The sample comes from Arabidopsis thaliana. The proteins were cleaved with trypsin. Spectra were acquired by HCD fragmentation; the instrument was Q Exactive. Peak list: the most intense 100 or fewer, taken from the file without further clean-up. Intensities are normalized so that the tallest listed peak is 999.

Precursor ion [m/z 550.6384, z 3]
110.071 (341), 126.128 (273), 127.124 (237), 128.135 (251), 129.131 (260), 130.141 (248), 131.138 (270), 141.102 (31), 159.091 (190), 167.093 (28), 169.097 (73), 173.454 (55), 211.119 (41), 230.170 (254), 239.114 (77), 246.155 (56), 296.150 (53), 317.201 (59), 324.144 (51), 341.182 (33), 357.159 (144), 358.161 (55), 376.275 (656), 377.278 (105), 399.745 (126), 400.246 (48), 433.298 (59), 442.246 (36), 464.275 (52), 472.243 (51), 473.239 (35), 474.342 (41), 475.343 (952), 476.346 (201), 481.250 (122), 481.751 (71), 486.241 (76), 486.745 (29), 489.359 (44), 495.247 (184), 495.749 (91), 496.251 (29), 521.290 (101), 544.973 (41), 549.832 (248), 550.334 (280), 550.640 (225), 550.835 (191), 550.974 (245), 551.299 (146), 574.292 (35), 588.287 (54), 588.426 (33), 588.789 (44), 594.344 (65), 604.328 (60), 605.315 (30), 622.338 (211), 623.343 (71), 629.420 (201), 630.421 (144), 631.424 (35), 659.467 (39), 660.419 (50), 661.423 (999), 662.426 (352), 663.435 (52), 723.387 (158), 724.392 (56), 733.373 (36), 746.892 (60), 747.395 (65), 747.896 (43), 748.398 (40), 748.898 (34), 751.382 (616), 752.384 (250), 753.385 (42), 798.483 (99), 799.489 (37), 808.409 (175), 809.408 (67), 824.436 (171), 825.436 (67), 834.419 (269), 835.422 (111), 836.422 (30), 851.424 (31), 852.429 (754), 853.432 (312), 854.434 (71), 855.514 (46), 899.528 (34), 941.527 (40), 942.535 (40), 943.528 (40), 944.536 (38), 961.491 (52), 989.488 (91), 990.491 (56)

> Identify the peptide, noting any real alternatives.
[TMT6plex]-SFGTETHWVK[TMT6plex] 99%

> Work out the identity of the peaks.
661.423 -> y3, 475.343 -> y2, 852.429 -> b6, 376.275 -> y1, 751.382 -> b5, 662.426 -> y3 iso1, 110.071 -> imm H, 853.432 -> b6 iso1, 126.128 -> reporter, 131.138 -> reporter, 834.419 -> b6-H2O, 129.131 -> reporter, 230.170 -> cleaved tag, 128.135 -> reporter, 752.384 -> b5 iso1, 130.141 -> reporter, 550.974 -> p³⁺ iso1, 127.124 -> reporter, 550.640 -> p³⁺, 622.338 -> b4, 476.346 -> y2 iso1, 159.091 -> imm W, 495.247 -> b7²⁺, 824.436 -> a6, 723.387 -> a5, 399.745 -> y4²⁺, 835.422 -> b6-H2O iso1, 377.278 -> y1 iso1, 521.290 -> b3, 798.483 -> y4, 495.749 -> b7²⁺ iso1, 989.488 -> b7, 239.114 -> int. TH, 486.241 -> b7-H2O²⁺, 623.343 -> b4 iso1, 854.434 -> b6 iso2, 825.436 -> a6 iso1, 594.344 -> a4, 604.328 -> b4-H2O, 317.201 -> b1, 724.392 -> a5 iso1, 990.491 -> b7 iso1, 588.287 -> b8²⁺, 296.150 -> int. HW-CO, 961.491 -> a7, 663.435 -> y3 iso2, 464.275 -> b2, 324.144 -> int. HW, 400.246 -> y4²⁺ iso1, 588.789 -> b8²⁺ iso1, 753.385 -> b5 iso2, 211.119 -> int. TH-CO, 799.489 -> y4 iso1, 733.373 -> b5-H2O, 899.528 -> y5, 836.422 -> b6-H2O iso2, 486.745 -> b7-H2O²⁺ iso1, 496.251 -> b7²⁺ iso2